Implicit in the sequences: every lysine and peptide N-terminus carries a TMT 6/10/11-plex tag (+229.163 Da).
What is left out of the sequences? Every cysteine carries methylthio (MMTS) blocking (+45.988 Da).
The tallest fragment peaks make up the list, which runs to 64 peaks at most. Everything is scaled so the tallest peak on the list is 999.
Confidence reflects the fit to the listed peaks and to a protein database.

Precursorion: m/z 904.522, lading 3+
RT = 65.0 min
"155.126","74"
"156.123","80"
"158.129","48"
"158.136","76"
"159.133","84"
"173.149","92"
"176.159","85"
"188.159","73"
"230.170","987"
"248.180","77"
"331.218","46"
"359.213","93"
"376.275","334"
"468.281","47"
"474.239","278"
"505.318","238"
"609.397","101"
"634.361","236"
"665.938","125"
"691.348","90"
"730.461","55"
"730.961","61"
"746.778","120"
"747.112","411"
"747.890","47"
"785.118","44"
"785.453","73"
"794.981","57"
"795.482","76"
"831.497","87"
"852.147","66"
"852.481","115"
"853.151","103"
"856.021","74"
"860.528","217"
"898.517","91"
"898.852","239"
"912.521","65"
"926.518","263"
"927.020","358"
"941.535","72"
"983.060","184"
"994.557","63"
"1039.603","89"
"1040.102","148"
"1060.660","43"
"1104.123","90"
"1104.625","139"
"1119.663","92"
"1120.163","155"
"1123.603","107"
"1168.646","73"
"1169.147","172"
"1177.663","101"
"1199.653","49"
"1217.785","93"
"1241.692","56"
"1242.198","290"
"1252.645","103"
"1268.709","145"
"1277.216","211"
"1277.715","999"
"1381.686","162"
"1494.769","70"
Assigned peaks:
y1: 376.28
y2: 505.32
y3: 634.36
y5: 860.53
y6: 1217.79
y6 2+: 609.40
y7 2+: 665.94
y8 2+: 730.46
y9 2+: 794.98
y12 2+: 1119.66
y12 3+: 746.78
y13 3+: 785.12
b1: 359.21
b2: 474.24
b3: 831.50
b4: 994.56
b5: 1123.60
b6: 1252.65
b7: 1381.69
b7 2+: 691.35
b8: 1494.77
b8 2+: 747.89
b9 2+: 926.52
b10 2+: 983.06
b11 2+: 1039.60
b12 2+: 1104.12
b13 2+: 1168.65
a1: 331.22
parent-H2O 3+: 898.52
parent-NH3 3+: 898.85
whole tag: 230.17
y8 2+ isotope: 730.96
y13 3+ isotope: 785.45
y9 2+ isotope: 795.48
b9 2+ isotope: 927.02
b11 2+ isotope: 1040.10
b12 2+ isotope: 1104.63
y12 2+ isotope: 1120.16
b13 2+ isotope: 1169.15
Suggested sequence: EDKYEEEIKLLEEK (99%)
Mods: only the fixed ones; Chemical formula: C111[13C]16H207N21[15N]4O38; Intensity explained: 63%; Cleavages seen: 13 of 13; From protein: Tropomyosin beta chain (Tpm2, P58774); Species: Mus musculus; Measured neutral mass: 2710.544 Da

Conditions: The sample is from Mus musculus. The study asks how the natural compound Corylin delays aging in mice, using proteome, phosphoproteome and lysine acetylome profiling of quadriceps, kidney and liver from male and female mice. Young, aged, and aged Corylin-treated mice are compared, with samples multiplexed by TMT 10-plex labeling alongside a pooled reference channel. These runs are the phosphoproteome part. Conditions of this sample: strain: C57BL/6J; material: quadriceps muscle; extract: TiO2 phosphopeptide enrichment (acetyl-lysine flow-through); sex: female; mixed groups: young, aged, aged + Corylin, pooled reference. The digesting enzyme was trypsin. Which instrument? Orbitrap Fusion Lumos.